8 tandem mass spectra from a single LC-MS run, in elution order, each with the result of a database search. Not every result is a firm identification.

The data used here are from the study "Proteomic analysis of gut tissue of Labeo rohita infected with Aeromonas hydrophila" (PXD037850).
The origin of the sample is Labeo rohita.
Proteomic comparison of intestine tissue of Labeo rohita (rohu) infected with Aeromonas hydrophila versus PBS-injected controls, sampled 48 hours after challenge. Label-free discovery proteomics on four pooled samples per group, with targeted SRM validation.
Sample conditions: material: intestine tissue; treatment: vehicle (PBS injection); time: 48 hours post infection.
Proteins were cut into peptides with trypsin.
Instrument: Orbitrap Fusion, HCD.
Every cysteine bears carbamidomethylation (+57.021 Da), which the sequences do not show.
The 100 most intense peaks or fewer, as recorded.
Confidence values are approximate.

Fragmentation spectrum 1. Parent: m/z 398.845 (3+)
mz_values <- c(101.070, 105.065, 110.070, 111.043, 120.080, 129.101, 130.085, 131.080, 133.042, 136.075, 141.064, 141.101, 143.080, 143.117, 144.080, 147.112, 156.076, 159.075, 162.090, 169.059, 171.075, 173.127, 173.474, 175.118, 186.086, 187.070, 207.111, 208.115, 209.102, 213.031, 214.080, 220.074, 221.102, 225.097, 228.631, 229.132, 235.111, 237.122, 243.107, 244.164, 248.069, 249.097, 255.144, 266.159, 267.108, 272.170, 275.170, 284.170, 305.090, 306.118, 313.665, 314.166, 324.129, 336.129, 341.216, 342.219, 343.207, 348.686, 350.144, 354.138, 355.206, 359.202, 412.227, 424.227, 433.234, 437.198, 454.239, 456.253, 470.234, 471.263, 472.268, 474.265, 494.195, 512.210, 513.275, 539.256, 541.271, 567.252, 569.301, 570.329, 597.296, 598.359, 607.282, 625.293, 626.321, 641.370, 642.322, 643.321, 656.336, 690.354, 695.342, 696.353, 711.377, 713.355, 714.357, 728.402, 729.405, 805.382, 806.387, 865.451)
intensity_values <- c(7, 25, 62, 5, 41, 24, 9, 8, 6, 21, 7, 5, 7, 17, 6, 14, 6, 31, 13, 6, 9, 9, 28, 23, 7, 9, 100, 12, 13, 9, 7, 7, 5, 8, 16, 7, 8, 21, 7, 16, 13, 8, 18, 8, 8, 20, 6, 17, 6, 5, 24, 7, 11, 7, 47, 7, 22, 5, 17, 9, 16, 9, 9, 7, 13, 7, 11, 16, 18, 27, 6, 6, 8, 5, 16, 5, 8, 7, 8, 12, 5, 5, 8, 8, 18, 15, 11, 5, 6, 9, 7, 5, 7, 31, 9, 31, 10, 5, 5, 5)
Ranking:
#1 SFSCGSVDAHK | 0.99
Calculated mass: 1193.5135 Da
Interpreted peaks:
* 147.112 = y1
* 284.170 = y2
* 355.206 = y3
* 470.234 = y4
* 569.301 = y5
* 656.336 = y6
* 713.355 = y7
* 437.198 = y8++
* 235.111 = b2
* 129.101 = y1-H2O
* 130.085 = y1-NH3
* 266.159 = y2-H2O
* 695.342 = y7-H2O
* 207.111 = a2
* 305.090 = SCG internal
* 324.129 = DAH internal
* 110.070 = immonium H
* 120.080 = immonium F
* 133.042 = immonium C(cam)
* 208.115 = a2 isotope
* 714.357 = y7 isotope
Further peaks fit a co-eluting peptide: LSEHSAVQAPR, 3+, precursor 398.88. Ions: y1 175.118, y2 272.170, y3 343.207, y4 471.263, y5 570.329, b6 625.293, y6 641.370, y7 728.402

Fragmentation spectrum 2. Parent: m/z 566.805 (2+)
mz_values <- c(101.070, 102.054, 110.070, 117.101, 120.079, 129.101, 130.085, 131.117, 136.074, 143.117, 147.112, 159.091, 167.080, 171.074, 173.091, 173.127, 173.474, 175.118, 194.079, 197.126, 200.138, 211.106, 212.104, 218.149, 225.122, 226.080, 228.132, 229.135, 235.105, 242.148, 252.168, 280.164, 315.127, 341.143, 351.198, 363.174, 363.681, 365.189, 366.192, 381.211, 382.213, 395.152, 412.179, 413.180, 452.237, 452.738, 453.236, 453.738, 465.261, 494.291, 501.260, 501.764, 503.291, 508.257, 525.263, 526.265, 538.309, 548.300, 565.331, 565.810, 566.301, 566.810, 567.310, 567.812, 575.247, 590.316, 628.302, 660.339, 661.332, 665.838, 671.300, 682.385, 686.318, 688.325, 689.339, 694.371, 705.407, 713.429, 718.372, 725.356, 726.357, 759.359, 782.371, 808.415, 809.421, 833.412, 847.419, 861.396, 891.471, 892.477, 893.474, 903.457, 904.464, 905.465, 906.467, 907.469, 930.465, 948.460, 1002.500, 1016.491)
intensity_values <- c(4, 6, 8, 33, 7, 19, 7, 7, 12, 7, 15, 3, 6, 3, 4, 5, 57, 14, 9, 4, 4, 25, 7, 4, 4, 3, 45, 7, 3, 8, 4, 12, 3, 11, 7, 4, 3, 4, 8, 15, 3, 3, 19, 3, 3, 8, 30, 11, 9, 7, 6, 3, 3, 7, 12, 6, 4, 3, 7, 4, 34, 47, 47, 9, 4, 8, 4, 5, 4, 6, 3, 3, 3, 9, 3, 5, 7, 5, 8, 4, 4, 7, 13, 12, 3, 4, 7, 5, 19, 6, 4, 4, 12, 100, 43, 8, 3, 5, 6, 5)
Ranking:
#1 VQPNEAIYAK | 0.99
Calculated mass: 1131.5924 Da
Interpreted peaks:
* 147.112 = y1
* 218.149 = y2
* 381.211 = y3
* 494.291 = y4
* 694.371 = y6
* 808.415 = y7
* 905.465 = y8
* 453.236 = y8++
* 228.132 = b2
* 129.101 = y1-H2O
* 130.085 = y1-NH3
* 548.300 = y5-NH3
* 1016.491 = y9-NH3
* 508.257 = y9-H2O++
* 211.106 = b2-NH3
* 200.138 = a2
* 315.127 = NEA internal
* 341.143 = PNE internal
* 412.179 = PNEA internal
* 525.263 = PNEAI internal
* 688.325 = PNEAIY internal
* 101.070 = immonium Q
* 102.054 = immonium E
* 136.074 = immonium Y
* 229.135 = b2 isotope
* 382.213 = y3 isotope
* 413.180 = PNEA internal isotope
* 453.738 = y8++ isotope
* 526.265 = PNEAI internal isotope
* 809.421 = y7 isotope
* 906.467 = y8 isotope
* 907.469 = y8 2nd isotope

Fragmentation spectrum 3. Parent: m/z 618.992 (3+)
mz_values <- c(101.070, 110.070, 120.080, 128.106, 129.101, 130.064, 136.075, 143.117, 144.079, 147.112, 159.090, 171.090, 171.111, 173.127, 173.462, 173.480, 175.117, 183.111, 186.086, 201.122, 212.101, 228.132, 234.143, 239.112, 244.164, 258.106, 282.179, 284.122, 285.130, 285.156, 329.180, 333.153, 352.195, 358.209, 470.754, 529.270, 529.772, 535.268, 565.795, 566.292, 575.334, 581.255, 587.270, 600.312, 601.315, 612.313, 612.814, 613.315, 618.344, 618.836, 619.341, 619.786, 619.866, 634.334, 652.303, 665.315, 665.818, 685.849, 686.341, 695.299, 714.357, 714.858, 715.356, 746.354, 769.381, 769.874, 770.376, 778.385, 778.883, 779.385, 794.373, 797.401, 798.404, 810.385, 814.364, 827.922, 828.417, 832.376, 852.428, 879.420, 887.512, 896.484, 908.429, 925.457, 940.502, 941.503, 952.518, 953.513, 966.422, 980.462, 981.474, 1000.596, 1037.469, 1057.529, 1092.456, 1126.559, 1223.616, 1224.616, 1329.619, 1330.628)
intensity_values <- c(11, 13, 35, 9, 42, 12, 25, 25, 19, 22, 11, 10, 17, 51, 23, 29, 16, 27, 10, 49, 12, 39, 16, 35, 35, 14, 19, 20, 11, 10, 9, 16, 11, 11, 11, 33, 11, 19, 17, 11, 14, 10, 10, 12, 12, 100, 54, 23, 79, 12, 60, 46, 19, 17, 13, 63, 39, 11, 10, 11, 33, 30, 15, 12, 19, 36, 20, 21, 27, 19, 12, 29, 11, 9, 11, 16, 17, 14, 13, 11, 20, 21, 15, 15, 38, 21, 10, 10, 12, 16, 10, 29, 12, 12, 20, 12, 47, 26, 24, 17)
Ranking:
#1 VTVQGFPGEPDKELNPK | 0.99
Calculated mass: 1853.9523 Da
Interpreted peaks:
* 147.112 = y1
* 244.164 = y2
* 358.209 = y3
* 940.502 = y8
* 470.754 = y8++
* 1126.559 = y10
* 1223.616 = y11
* 612.313 = y11++
* 685.849 = y12++
* 714.357 = y13++
* 778.385 = y14++
* 827.922 = y15++
* 201.122 = b2
* 129.101 = y1-H2O
* 769.874 = y14-NH3++
* 183.111 = b2-H2O
* 282.179 = b3-H2O
* 769.381 = b8-NH3
* 173.127 = a2
* 284.122 = PGE internal
* 329.180 = TVQ internal
* 333.153 = QGF internal
* 101.070 = immonium Q
* 120.080 = immonium F
* 612.814 = y11++ isotope
* 613.315 = y11++ 2nd isotope
* 714.858 = y13++ isotope
* 715.356 = y13++ 2nd isotope
* 770.376 = y14-NH3++ isotope
* 778.883 = y14++ isotope
* 779.385 = y14++ 2nd isotope
* 828.417 = y15++ isotope
* 941.503 = y8 isotope
* 1224.616 = y11 isotope

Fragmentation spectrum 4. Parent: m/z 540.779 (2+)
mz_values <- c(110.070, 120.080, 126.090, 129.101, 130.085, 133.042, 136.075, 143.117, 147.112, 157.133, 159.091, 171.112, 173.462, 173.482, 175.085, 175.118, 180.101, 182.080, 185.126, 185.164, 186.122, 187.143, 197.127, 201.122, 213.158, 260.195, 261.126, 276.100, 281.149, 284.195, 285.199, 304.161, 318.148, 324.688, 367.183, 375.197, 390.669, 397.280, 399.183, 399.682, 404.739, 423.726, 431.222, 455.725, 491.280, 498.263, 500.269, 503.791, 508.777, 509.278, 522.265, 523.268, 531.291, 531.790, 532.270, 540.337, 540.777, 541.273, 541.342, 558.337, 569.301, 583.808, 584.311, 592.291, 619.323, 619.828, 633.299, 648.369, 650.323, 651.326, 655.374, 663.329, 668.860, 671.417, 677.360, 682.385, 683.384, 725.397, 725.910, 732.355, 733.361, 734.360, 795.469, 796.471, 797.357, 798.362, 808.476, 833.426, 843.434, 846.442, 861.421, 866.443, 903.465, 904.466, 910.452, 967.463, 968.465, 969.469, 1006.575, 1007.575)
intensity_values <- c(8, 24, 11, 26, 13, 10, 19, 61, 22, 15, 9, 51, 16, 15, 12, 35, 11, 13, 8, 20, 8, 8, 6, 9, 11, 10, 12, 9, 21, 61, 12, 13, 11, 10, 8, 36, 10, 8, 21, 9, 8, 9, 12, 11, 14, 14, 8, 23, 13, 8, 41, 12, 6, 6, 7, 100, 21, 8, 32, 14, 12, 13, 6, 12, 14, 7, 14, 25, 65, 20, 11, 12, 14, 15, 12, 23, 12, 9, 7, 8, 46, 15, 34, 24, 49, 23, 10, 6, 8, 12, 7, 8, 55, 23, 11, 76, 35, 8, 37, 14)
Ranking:
#1 IGLM(ox)QFAER | 0.99
Calculated mass: 1079.5434 Da
Protein: Collagen alpha-3(VI) chain-like protein (ROHU_018803, A0A498NB91)
Taxon: Labeo rohita
Interpreted peaks:
* 175.118 = y1
* 304.161 = y2
* 375.197 = y3
* 522.265 = y4
* 650.323 = y5
* 797.357 = y6
* 399.183 = y6++
* 455.725 = y7++
* 967.463 = y8
* 171.112 = b2
* 284.195 = b3
* 633.299 = y5-NH3
* 733.361 = y6-CH4SO
* 367.183 = y6-CH4SO++
* 390.669 = y6-NH3++
* 846.442 = y7-CH4SO
* 423.726 = y7-CH4SO++
* 903.465 = y8-CH4SO
* 143.117 = a2
* 508.777 = precursor-CH4SO++
* 540.777 = precursor++
* 318.148 = GLM(ox) internal
* 120.080 = immonium F
* 285.199 = b3 isotope
* 399.682 = y6++ isotope
* 509.278 = precursor-CH4SO++ isotope
* 523.268 = y4 isotope
* 651.326 = y5 isotope
* 734.360 = y6-CH4SO isotope
* 798.362 = y6 isotope
* 904.466 = y8-CH4SO isotope
* 968.465 = y8 isotope
* 969.469 = y8 2nd isotope
Further peaks fit a co-eluting peptide: AVIVACPTHLAAQIR, 3+, precursor 540.64. Ions: y5 558.337, y6 671.417, y7 808.476, y9 1006.575

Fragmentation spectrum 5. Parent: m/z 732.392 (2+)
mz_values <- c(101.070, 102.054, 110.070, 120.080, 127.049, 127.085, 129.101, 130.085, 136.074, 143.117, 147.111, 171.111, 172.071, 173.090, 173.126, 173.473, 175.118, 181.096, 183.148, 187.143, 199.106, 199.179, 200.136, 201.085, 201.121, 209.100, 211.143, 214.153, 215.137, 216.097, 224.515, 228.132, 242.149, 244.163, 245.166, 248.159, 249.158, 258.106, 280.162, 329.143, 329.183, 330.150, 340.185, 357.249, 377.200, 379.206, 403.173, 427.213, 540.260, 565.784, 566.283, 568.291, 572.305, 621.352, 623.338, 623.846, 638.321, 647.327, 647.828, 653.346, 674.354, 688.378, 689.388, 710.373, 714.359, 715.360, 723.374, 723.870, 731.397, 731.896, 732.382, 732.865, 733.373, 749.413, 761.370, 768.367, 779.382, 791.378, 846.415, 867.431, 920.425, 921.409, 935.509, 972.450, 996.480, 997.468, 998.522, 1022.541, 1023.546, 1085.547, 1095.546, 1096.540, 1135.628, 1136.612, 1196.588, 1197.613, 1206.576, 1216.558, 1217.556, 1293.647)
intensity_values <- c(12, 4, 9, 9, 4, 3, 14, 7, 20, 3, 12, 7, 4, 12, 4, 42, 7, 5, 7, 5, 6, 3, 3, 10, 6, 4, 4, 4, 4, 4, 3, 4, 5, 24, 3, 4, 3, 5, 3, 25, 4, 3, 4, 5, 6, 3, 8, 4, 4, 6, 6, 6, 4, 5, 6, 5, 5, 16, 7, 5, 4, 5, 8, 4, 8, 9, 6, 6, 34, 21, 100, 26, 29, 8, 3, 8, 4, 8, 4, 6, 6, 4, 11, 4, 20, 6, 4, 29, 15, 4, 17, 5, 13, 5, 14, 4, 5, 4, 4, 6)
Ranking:
#1 AEQLSSVQYTLPK | 0.99
Calculated mass: 1462.7668 Da
Protein: Tight junction ZO-1-like isoform X2 (ROHU_027680, A0A498M9J9)
Taxon: Labeo rohita
Interpreted peaks:
* 147.111 = y1
* 244.163 = y2
* 357.249 = y3
* 621.352 = y5
* 749.413 = y6
* 935.509 = y8
* 1022.541 = y9
* 1135.628 = y10
* 201.085 = b2
* 329.143 = b3
* 715.360 = b7
* 129.101 = y1-H2O
* 130.085 = y1-NH3
* 623.338 = y11-H2O++
* 173.090 = a2
* 723.374 = precursor-H2O++
* 723.870 = precursor-NH3++
* 732.382 = precursor++
* 101.070 = immonium Q
* 102.054 = immonium E
* 136.074 = immonium Y
* 245.166 = y2 isotope
* 1023.546 = y9 isotope
Further peaks fit a co-eluting peptide: GNPTVEVDLYTEK, 2+, precursor 732.86. Ions: b2 172.071, y3 377.200, y4 540.260, y5 653.346, y6 768.367, y8 996.480, y9 1095.546, y10 1196.588, y11 1293.647

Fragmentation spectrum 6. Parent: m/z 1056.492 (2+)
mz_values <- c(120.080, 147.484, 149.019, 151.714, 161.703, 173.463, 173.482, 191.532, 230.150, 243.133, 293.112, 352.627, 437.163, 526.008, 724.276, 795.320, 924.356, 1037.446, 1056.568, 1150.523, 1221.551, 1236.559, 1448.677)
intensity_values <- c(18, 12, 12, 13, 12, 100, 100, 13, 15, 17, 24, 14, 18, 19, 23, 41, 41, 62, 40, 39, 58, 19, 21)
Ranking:
#1 EYIEENLALLEAGCSNMR | 0.90
Calculated mass: 2110.9663 Da
Protein: Glycoprotein hormones alpha chain (ROHU_006171, A0A498MS17)
Taxon: Labeo rohita
Interpreted peaks:
* 724.276 = y6
* 795.320 = y7
* 924.356 = y8
* 1037.446 = y9
* 1150.523 = y10
* 1221.551 = y11
* 1448.677 = y13
* 293.112 = b2
* 243.133 = IE internal

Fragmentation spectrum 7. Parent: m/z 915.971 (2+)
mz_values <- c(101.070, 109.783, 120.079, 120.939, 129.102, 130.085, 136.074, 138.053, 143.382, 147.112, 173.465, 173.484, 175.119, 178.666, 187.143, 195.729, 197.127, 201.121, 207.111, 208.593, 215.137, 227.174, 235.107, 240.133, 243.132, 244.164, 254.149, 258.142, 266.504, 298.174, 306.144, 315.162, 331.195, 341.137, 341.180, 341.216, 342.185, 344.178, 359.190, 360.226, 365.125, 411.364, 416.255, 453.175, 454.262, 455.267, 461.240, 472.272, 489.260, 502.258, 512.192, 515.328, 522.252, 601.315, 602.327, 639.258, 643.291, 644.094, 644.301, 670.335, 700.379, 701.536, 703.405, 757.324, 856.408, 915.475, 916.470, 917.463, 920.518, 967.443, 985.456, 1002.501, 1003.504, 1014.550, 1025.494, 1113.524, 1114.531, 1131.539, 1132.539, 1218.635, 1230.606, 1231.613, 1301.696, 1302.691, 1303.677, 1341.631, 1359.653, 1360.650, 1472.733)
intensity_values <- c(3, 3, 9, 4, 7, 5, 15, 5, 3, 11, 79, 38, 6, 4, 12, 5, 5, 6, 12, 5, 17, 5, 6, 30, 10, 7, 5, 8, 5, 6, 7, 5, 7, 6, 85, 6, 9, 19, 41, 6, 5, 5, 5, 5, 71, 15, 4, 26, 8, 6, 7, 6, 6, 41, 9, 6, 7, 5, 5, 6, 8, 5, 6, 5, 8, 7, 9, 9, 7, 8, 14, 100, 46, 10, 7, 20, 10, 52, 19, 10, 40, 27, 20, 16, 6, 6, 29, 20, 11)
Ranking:
#1 KTEIERHYEQLEQK | 0.75
#2 KTEIEHRYEQLEQK | 0.15
Interpreted peaks under the best match:
* 147.112 = y1
* 1230.606 = y9
* 1359.653 = y10
* 1472.733 = y11
* 359.190 = b3
* 472.272 = b4
* 601.315 = b5
* 129.102 = y1-H2O
* 130.085 = y1-NH3
* 258.142 = y2-NH3
* 1341.631 = y10-H2O
* 341.180 = b3-H2O
* 454.262 = b4-H2O
* 331.195 = a3
* 344.178 = TEI internal
* 101.070 = immonium Q
* 136.074 = immonium Y
* 342.185 = b3-H2O isotope
* 455.267 = b4-H2O isotope
* 1231.613 = y9 isotope
* 1360.650 = y10 isotope

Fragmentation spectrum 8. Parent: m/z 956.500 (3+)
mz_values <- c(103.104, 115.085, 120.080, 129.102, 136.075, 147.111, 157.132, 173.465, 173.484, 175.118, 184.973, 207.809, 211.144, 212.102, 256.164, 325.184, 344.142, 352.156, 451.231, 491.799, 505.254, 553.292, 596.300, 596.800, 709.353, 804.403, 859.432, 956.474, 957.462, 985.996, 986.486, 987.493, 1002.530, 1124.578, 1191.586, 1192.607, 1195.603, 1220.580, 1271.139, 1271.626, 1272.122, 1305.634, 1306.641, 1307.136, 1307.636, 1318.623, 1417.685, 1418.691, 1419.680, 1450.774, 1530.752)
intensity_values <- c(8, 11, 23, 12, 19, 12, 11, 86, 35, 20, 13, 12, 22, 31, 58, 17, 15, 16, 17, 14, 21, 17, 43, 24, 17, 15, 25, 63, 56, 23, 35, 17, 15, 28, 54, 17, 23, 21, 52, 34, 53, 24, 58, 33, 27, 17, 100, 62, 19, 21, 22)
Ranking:
#1 AALAGGTTMIVDHVIPEPGSSLVEAFER | 0.90
Calculated mass: 2866.4535 Da
Interpreted peaks:
* 175.118 = y1
* 451.231 = y3
* 1191.586 = y11
* 596.300 = y11++
* 1417.685 = y13
* 709.353 = y13++
* 1530.752 = y14
* 1271.139 = y24++
* 1306.641 = y25++
* 256.164 = b3
* 1450.774 = b15
* 1220.580 = b13-H2O
* 115.085 = a2
* 211.144 = IP internal
* 120.080 = immonium F
* 596.800 = y11++ isotope
* 1307.136 = y25++ isotope
* 1307.636 = y25++ 2nd isotope
* 1418.691 = y13 isotope